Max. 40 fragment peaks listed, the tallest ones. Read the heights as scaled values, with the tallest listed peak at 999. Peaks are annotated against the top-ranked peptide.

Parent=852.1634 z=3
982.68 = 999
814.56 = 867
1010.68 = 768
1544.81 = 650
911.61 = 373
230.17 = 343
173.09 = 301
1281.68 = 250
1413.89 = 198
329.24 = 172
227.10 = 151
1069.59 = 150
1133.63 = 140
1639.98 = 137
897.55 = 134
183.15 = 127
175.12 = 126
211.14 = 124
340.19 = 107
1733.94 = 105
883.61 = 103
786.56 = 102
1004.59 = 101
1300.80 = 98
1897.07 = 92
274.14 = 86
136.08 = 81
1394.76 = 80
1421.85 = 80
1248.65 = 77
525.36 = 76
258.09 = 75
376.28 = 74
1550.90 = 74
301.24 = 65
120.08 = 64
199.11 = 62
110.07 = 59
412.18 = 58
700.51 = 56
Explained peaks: 175.12: y1 | 1004.59: y8 | 1133.63: y9 | 1248.65: y10 | 1544.81: y13 | 700.51: b2 | 814.56: b3 | 911.61: b4 | 1010.68: b5 | 1421.85: b9 | 1550.90: b10 | 786.56: a3 | 883.61: a4 | 982.68: a5 | 412.18: int. PAQD | 136.08: Imm-Y | 230.17: intact tag
Top candidate: [TMT6plex]-IK[TMT6plex]NPVPAQDEALYQQLLR (very likely)
Modified residues: a TMT 6/10/11-plex tag on the N-terminus and a TMT 6/10/11-plex tag on K2
Elemental formula: C110[13C]8H194N28[15N]2O32
Theoretical neutral mass: 2553.4685 Da
Mass error: -0.0 ppm
Protein match: Chloride intracellular channel protein 3 (CLIC3, O95833)
Location: 116-133
Protein's organism: Homo sapiens
Measured neutral mass: 2553.468 Da

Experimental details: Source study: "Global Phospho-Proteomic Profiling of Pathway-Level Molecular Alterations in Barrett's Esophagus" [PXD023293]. Taxon: Homo sapiens. Conditions of this sample: material: esophageal biopsy; multiplexed: Barrett's esophagus, paired adjacent normal and non-Barrett's control biopsies. Digested with trypsin. The data come from Q Exactive HF-X. The software merged each recognised isotope cluster into one peak at charge 1.